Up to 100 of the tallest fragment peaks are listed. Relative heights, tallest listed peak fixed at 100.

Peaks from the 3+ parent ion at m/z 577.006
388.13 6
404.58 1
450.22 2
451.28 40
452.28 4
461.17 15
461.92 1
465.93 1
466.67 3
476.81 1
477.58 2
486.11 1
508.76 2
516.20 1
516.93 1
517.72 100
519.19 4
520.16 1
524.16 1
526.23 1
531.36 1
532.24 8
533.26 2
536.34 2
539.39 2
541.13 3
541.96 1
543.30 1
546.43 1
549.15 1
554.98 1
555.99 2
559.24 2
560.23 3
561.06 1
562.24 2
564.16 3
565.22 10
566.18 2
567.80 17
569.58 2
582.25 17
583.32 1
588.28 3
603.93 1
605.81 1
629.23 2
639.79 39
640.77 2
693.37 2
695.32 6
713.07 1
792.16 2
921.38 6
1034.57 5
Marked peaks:
451.28: y1
461.17: b6^2
508.76: b7-H2O^2
517.72: b7^2
519.19: b2
520.16: b2 isotope
564.16: y2-H2O
565.22: y2-NH3 or b8-H2O^2
582.25: y2
583.32: y2 isotope
588.28: b3-H2O
639.79: b9^2
695.32: y3
921.38: b6
1034.57: b7
Suggested sequence: (tmtpro)-DVSSVELLMK(tmtpro) (confident)
Formula: C64[13C]14H135N13[15N]4O23S
Monoisotopic mass: 1727.9989 Da
Share of listed intensity explained: 73%
Bonds covered: 5 of 9
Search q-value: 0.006
Protein match: Spectrin beta chain, erythrocytic (SPTB, P11277)
Location: 1934-1943

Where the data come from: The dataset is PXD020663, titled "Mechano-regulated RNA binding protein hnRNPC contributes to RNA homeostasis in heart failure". Source species: Homo sapiens. The peptides result from digestion with trypsin. Fragmentation was carried out by CID, with Orbitrap Fusion Lumos as the instrument. Fragments were measured at unit resolution, so match them within 0.5 m/z.